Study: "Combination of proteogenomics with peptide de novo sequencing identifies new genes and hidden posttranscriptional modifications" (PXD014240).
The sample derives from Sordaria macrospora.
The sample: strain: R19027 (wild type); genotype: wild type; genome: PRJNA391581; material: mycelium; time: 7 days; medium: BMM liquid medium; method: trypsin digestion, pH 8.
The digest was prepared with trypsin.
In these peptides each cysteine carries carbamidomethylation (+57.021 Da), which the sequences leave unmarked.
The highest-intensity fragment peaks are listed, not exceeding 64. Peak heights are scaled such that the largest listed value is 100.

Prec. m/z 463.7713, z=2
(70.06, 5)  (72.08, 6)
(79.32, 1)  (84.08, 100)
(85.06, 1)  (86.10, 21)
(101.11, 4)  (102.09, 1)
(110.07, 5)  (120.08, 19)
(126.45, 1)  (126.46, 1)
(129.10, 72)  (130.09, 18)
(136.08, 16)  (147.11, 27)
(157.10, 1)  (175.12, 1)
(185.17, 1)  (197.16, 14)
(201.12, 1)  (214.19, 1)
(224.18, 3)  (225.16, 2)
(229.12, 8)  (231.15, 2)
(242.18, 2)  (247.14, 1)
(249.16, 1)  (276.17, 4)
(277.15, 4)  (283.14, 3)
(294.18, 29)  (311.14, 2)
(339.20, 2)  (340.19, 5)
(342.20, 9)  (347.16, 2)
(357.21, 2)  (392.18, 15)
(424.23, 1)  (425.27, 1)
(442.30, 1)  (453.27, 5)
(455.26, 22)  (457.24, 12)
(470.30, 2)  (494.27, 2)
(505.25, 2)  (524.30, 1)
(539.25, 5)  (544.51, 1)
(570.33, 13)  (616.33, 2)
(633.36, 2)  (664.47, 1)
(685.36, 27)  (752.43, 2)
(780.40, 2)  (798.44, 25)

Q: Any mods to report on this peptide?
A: No, none to report.

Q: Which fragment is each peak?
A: y1 at 147.11, y2 at 294.18, y3 at 457.24, y4 at 570.33, y5 at 685.36, y6 at 798.44, b2 at 242.18, b3 at 357.21, b4 at 470.30, b5 at 633.36, y1-H2O at 129.10, y1-NH3 at 130.09, y2-H2O at 276.17, y2-NH3 at 277.15, b2-H2O at 224.18, b2-NH3 at 225.16, b3-H2O at 339.20, b3-NH3 at 340.19, b4-NH3 at 453.27, b5-NH3 at 616.33, a1 at 101.11, a2 at 214.19, a4 at 442.30, parent-NH3++ at 455.26, ID-CO internal at 201.12, ID internal at 229.12, YF-CO internal at 283.14, YF internal at 311.14, IDL internal at 342.20, DLY internal at 392.18, DLYF internal at 539.25, immonium K-NH3 at 84.08, immonium L/I at 86.10, immonium F at 120.08, immonium Y at 136.08

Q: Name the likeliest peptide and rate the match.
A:
  KIDLYFK (confident, 99%)

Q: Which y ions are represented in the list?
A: y1, y2, y3, y4, y5 and y6.